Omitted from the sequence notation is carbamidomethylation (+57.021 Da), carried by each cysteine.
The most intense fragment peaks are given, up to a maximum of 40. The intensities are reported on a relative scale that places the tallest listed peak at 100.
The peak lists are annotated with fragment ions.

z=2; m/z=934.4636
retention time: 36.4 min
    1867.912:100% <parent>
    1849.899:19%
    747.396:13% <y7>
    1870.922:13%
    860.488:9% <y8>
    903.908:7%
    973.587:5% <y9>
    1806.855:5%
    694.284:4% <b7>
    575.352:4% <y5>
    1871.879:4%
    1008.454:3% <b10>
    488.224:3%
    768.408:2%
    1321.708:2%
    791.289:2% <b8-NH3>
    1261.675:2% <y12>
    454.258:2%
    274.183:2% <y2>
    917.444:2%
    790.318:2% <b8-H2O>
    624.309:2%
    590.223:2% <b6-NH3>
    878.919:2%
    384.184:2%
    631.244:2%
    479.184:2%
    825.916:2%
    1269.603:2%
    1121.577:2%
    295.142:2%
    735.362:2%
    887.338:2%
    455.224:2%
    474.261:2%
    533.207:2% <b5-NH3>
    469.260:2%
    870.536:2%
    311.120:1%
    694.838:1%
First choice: YGNTNGSNSLLGDTSLVR (90%)
Molecular formula: C77H126N24O30
Calculated mass: 1866.9072 Da
Mass error: +2.9 ppm
Cleavages seen: 7 of 17
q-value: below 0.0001
Protein match: TonB-dependent receptor (CCNA_02910, A0A0H3CBS1)
Location: 454-471
Taxon: Caulobacter vibrioides
Specificity: one end was not made by the enzyme
Order not fixed by the main ion series: Y1-G6, N8-S9, G12-D13, T14-L16, V17-R18

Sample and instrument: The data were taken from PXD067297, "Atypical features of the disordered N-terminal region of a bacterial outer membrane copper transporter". Sampled organism(s): Caulobacter vibrioides NA1000. Peptides were produced with trypsin as the protease. Run on timsTOF Pro.